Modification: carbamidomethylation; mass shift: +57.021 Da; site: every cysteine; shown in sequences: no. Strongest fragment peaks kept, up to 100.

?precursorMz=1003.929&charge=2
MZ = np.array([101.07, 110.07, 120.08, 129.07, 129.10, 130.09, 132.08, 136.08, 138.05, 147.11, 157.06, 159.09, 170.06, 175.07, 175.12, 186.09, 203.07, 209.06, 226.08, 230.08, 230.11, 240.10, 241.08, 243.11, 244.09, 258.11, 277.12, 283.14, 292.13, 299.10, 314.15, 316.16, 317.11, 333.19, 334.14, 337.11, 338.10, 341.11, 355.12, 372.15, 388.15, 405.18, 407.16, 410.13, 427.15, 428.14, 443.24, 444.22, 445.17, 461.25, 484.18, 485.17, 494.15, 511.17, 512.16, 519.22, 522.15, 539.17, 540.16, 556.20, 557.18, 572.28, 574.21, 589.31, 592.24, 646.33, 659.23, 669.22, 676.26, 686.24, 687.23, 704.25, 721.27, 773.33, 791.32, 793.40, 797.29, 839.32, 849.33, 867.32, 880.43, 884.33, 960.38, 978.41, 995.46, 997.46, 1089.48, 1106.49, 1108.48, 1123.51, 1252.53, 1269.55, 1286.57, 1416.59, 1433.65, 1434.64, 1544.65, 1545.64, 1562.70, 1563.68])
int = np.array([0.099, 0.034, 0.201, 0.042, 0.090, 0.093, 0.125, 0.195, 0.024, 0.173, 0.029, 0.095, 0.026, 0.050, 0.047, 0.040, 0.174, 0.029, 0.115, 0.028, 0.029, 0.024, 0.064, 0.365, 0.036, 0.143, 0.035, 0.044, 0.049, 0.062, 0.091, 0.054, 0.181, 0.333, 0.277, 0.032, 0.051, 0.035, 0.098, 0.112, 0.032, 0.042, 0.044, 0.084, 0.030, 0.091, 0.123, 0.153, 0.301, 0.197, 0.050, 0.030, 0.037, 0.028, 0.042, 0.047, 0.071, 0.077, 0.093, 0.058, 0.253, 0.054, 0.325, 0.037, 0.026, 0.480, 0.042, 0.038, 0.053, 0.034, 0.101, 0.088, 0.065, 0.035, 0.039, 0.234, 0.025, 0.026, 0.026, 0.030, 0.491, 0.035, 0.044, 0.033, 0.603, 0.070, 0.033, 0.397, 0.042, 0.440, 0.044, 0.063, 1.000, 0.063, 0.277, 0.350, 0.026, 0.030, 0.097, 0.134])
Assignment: SDNQEFYQDSFGQQWK
Probability: 99%
Modified residues: none
Elemental formula: C89H119N23O31
Calculated monoisotopic mass: 2005.8442 Da
Intensity explained: 76%
Backbone bonds with an ion: 14 of 15
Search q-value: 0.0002
Protein: Heterogeneous nuclear ribonucleoprotein Q (syncrip, Q6NUZ3)
Annotated peaks: 1286.57 -> y(10), 995.46 -> y(8), 880.43 -> y(7), 646.33 -> y(5), 1123.51 -> y(9), 1106.49 -> y(9)-NH3, 243.11 -> internal NQ, 333.19 -> y(2), 574.21 -> b(5), 445.17 -> b(4), 1433.65 -> y(11), 557.18 -> b(5)-NH3, 793.40 -> y(6), 120.08 -> immonium F, 461.25 -> y(3), 136.08 -> immonium Y, 317.11 -> b(3), 203.07 -> b(2), 147.11 -> y(1), 444.22 -> y(3)-NH3, 258.11 -> internal QE, 443.24 -> y(3)-H2O, 372.15 -> internal NQE, 101.07 -> immonium Q, 1562.70 -> y(12), 159.09 -> immonium W, 130.09 -> y(1)-NH3, 428.14 -> b(4)-NH3, 314.15 -> internal GQQ, 129.10 -> y(1)-H2O, 704.25 -> b(6)-NH3, 721.27 -> b(6), 1269.55 -> y(10)-NH3, 299.10 -> b(3)-H2O, 556.20 -> b(5)-H2O, 316.16 -> y(2)-NH3, 572.28 -> y(4)-NH3, 175.07 -> a(2), 292.13 -> internal YQ, 519.22 -> internal NQEF, 407.16 -> internal YQD, 405.18 -> internal QEF, 186.09 -> internal GQ, 589.31 -> y(4), 244.09 -> internal QD, 773.33 -> y(12)-NH3++, 277.12 -> internal EF, 884.33 -> b(7), 867.32 -> b(7)-NH3, 1545.64 -> y(12)-NH3, 427.15 -> b(4)-H2O, 230.11 -> internal QE-CO, 230.08 -> internal DN, 240.10 -> internal QE-H2O

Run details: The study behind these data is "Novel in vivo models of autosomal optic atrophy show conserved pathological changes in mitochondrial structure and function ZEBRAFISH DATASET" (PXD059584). Taxonomy: Danio rerio. Recorded for this sample: material: larval heads. The digest was prepared with trypsin. Acquisition was done on Q Exactive. The peak lists were processed by MaxQuant, which moves fragments of known charge to their 1+ m/z.